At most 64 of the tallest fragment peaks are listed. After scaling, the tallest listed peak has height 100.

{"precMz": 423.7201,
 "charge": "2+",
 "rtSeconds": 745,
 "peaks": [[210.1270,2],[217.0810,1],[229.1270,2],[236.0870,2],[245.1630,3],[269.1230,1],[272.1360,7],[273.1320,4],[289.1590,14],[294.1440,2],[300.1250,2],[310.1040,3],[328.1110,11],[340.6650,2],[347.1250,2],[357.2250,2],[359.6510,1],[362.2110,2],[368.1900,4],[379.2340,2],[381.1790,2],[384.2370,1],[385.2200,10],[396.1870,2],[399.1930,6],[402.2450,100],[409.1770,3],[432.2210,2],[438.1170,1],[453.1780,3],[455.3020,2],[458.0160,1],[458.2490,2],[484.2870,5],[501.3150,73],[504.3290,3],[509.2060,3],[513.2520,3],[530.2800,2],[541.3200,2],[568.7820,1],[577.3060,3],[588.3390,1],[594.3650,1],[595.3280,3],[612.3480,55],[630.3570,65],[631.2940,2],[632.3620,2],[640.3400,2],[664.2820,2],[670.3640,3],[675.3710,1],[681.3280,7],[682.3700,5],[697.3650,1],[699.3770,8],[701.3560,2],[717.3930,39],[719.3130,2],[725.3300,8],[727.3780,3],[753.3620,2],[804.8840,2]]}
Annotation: 289.1590 = y2 | 402.2450 = y3 | 501.3150 = y4 | 630.3570 = y5 | 717.3930 = y6 | 217.0810 = b2 | 272.1360 = y2-NH3 | 384.2370 = y3-H2O | 385.2200 = y3-NH3 | 484.2870 = y4-NH3 | 612.3480 = y5-H2O | 699.3770 = y6-H2O | 328.1110 = b3-H2O
Suggested sequence: ESEVLNR
How sure: very strong
Modified residues: none | Molecular formula: C34H59N11O14 | Calculated monoisotopic mass: 845.4243 Da | Cleavages seen: 5 of 6 | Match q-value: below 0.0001 | Source protein: Large ribosomal subunit protein uL23 (rplW, A0A1J7BX85) | Protein positions: 16-22 | Taxon: Flavobacterium johnsoniae | Measured neutral mass: 845.426 Da

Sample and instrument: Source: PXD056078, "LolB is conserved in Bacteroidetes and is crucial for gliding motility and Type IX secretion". Species: Flavobacterium johnsoniae. enzyme=trypsin. Instrument of acquisition: timsTOF Pro.